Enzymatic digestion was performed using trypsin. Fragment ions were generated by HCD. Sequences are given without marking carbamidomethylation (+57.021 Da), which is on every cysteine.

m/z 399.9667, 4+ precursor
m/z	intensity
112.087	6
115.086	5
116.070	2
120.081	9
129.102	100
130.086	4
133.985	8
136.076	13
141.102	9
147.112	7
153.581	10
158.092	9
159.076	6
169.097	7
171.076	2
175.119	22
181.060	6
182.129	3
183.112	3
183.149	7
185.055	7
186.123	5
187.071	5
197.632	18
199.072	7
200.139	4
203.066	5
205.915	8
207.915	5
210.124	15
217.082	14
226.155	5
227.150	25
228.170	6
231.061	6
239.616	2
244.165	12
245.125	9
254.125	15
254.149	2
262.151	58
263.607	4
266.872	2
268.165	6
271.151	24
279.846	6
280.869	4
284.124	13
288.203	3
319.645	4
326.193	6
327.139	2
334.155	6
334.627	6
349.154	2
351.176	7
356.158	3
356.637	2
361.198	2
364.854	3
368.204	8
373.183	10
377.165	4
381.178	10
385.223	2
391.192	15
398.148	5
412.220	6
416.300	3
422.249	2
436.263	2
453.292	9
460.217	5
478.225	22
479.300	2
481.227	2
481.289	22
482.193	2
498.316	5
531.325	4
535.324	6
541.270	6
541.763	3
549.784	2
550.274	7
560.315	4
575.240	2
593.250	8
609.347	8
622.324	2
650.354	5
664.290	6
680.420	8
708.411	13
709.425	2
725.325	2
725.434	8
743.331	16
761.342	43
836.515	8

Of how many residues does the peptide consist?
A total of 14 residues.

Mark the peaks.
112.087 imm R-NH3
141.102 PA-CO internal
158.092 y1-NH3
159.076 AD-CO internal
169.097 PA internal
175.119 y1
185.055 DS-H2O internal
187.071 AD internal
199.072 SE-H2O internal
203.066 DS internal
217.082 SE internal
226.155 KP internal
228.170 VK internal
239.616 y4^2
245.125 y2-NH3
254.125 b2-NH3
262.151 y2
271.151 b2
284.124 PAD internal
351.176 b3-NH3
368.204 b3
373.183 y3-H2O
381.178 y7^2
391.192 y3
412.220 KPAD internal
453.292 a4
460.217 y4-H2O
478.225 y4
481.289 b4
549.784 y10-H2O^2
550.274 y10-NH3^2
560.315 b10^2
575.240 y5-H2O
593.250 y5
609.347 b5
664.290 y6
680.420 a6
708.411 b6
743.331 y7-H2O
761.342 y7
836.515 b7

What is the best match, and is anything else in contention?
NRPIQVKPADSESR - high, 99%

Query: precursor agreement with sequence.
The calculated value is m/z 399.9668, and the resulting error is -0.2 ppm.

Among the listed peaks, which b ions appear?
b2, b3, b4, b5, b6, b7 and b10.

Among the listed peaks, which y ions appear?
y1, y2, y3, y4, y5, y6 and y7.

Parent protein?
CUGBP Elav-like family member 3 (CELF3, Q5SZQ8), residues 78 to 91; the same sequence is also encoded elsewhere (other genes: 1).